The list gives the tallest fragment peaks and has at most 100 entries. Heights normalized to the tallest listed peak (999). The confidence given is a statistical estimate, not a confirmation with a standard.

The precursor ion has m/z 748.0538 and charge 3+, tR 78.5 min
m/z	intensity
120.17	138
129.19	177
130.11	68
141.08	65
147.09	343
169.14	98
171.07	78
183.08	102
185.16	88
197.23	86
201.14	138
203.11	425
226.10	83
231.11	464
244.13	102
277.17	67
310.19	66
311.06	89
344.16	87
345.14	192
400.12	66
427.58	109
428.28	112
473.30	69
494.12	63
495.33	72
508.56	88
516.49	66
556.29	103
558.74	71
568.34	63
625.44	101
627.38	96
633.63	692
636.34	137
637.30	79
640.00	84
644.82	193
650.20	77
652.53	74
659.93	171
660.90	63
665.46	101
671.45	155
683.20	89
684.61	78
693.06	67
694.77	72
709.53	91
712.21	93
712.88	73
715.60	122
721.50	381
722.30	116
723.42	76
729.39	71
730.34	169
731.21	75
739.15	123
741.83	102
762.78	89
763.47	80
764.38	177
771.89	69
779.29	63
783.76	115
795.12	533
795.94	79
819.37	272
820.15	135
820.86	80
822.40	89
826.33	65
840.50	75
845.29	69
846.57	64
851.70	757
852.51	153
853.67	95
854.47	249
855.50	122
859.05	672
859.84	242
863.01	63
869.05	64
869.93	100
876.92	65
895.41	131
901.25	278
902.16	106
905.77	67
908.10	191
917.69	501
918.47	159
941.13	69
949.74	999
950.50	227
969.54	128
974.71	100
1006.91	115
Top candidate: TENPVIM[Oxidation]GLSSQN[Deamidated]GQLRGPVK
Conf.: 95%
Next best: -
Modified residues: oxidation on M7 and deamidation on N13
Elemental formula: C94H160N28O33S
Peak assignments:
y1-H2O 129.19
y1 147.09
a2 203.11
b2 231.11
b3 345.14
y4 400.12
y5 556.29
y18+++ 633.63
y12++ or b6-H2O 636.34
y13++ 693.06
b13++ 694.77
y14++ 721.50
y15++ 795.12
y16++ 851.70
y8 854.47
y8 13C 855.50
y17++ 901.25
y18++ 949.74
y9 969.54
y19++ 1006.91

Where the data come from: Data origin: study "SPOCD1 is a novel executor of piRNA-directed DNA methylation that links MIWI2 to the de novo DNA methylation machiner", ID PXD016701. The sample originates from Mus musculus. Conditions of this sample: material: foetal testis; time: embryonic day 16.5; genotype: wild type; treatment: benzonase; extract: anti-HA immunoprecipitation. Proteolysis: trypsin. Acquisition details: instrument Orbitrap Fusion Lumos, fragmentation HCD. Expect fragment mass errors of up to 0.5 m/z.